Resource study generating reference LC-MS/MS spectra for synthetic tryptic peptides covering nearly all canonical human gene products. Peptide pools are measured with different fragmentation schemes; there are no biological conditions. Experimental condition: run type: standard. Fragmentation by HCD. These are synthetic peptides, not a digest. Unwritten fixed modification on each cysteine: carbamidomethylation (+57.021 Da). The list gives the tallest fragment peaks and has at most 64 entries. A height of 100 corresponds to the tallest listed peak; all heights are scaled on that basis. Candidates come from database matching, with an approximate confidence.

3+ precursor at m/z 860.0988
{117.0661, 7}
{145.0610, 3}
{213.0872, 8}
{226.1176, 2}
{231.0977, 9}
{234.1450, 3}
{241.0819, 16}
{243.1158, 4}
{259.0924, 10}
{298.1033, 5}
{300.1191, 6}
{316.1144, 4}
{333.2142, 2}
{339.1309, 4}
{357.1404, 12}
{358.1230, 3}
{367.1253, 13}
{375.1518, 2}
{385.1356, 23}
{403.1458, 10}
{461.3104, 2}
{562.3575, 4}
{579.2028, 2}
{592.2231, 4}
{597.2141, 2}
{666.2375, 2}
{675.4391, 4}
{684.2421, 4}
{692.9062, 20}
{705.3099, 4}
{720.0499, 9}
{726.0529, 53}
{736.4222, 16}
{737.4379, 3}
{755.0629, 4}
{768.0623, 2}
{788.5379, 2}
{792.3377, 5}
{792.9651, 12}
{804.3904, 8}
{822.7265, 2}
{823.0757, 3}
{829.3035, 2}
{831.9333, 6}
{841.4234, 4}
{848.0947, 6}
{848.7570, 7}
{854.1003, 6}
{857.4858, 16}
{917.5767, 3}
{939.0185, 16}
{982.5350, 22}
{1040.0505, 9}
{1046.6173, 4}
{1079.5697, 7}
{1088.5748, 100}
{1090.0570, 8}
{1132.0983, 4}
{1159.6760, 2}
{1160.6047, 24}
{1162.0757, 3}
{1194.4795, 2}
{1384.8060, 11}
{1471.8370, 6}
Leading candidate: EEGSPDSYELSPQLEELITKVSK [99%]
Mods: none
Formula: C112H180N26O43
Monoisotopic mass: 2577.2698 Da
Error: +1.9 ppm
Matched intensity: 74%
Cleavages seen: 17 of 22
Observed mass: 2577.275 Da
What each peak is:
234.1450 → y2
333.2142 → y3
461.3104 → y4
562.3575 → y5
675.4391 → y6
917.5767 → y8
1046.6173 → y9
1384.8060 → y12
692.9062 → y12^2
1471.8370 → y13
736.4222 → y13^2
792.9651 → y14^2
857.4858 → y15^2
939.0185 → y16^2
982.5350 → y17^2
1040.0505 → y18^2
1088.5748 → y19^2
1132.0983 → y20^2
755.0629 → y20^3
1160.6047 → y21^2
259.0924 → b2
316.1144 → b3
403.1458 → b4
1194.4795 → b11
1079.5697 → y19-H2O^2
241.0819 → b2-H2O
298.1033 → b3-H2O
385.1356 → b4-H2O
597.2141 → b6-H2O
684.2421 → b7-H2O
231.0977 → a2
375.1518 → a4
854.1003 → p-H2O^3
117.0661 → int(GS-CO)
145.0610 → int(GS)
213.0872 → int(PD)
226.1176 → int(PQ)
300.1191 → int(SPD)
357.1404 → int(GSPD)
592.2231 → int(PDSYE)
705.3099 → int(PDSYEL)